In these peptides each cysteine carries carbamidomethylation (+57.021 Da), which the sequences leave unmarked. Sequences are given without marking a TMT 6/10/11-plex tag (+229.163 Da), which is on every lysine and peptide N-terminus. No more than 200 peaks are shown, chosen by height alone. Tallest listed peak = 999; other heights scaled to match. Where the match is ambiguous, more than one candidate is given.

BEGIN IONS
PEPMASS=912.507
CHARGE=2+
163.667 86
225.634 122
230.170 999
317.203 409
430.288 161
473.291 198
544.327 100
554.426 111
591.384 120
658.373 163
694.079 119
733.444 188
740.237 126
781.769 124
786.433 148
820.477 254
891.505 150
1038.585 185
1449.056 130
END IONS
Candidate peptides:
1) SLNNQFASFID(-18.01)K (prob. 90%)
Modified residues: dehydration on D11 | Elemental formula: C78[13C]8H132N18[15N]2O23 | Calculated mass: 1822.9983 Da | Share of listed intensity explained: 76% | Cleavages seen: 9 of 11 | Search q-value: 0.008 | Organism: Homo sapiens | Order taken from the database: F9-I10, D11-K12
Annotation:
230.170 intact tag
317.203 b1
820.477 y5
473.291 y2
733.444 y4
1038.585 y7
658.373 b4
430.288 b2
891.505 y6
786.433 b5
544.327 b3

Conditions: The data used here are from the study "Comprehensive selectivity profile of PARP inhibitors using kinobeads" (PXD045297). organism=Homo sapiens. Kinobeads competition pull-down with PARP inhibitors (olaparib, talazoparib, niraparib) in a lysate mix of human cell lines and placenta, in a 9-point dose-response with TMT quantification. The aim is to find kinase off-targets of each inhibitor. Sample conditions: material: lysate mix of HEK293, K-562, HepG2 cells and placenta; method: kinobeads pull-down, TMT labelled. Cleaved with trypsin.